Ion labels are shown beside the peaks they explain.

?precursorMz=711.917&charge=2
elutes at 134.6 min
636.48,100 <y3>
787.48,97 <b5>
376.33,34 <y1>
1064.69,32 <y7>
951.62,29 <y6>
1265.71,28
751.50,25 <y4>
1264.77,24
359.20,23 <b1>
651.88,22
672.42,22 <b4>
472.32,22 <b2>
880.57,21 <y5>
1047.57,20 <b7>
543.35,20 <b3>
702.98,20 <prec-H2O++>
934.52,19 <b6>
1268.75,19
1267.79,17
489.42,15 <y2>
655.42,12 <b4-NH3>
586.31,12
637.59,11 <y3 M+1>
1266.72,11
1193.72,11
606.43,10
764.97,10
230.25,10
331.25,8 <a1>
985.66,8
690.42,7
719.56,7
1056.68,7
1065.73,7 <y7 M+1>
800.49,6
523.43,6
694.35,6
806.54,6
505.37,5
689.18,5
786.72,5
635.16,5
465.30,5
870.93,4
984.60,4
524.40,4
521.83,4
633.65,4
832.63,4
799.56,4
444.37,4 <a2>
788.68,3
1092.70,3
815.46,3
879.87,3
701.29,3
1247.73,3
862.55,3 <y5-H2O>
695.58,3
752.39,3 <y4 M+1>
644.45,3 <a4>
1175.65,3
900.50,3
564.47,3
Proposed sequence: (+229.16)-Q(+0.98)LAEDFLK(+229.16), 0.99
Modifications: a TMT 6/10/11-plex tag on the N-terminus, deamidation on Q1 and a TMT 6/10/11-plex tag on K8; Theoretical neutral mass: 1421.8172 Da; Share of listed intensity explained: 64%; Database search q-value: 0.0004; Source protein: Probable ATP-dependent RNA helicase DDX5 (DDX5, P17844); Residues: 288-295; Order not shown by the fragments: none

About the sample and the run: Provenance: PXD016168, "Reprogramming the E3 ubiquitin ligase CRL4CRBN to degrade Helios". The sample was taken from Homo sapiens. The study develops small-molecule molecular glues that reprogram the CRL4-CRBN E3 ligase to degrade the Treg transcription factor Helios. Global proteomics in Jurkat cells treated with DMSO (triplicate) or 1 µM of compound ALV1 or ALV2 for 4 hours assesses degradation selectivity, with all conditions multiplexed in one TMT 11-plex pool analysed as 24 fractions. The sample: run type: fraction series; strain: Jurkat; material: cells; health: T-cell acute lymphoblastic leukemia cell line; time: 4 hours; tmt channels: vehicle (DMSO) x3, ALV1 1 µM, ALV2 1 µM; fraction: 22. The protein sample was treated with trypsin for digestion. Fragmentation: CID; instrument: Orbitrap Fusion Lumos. Fragment masses are of low resolution, good to about 0.5 m/z.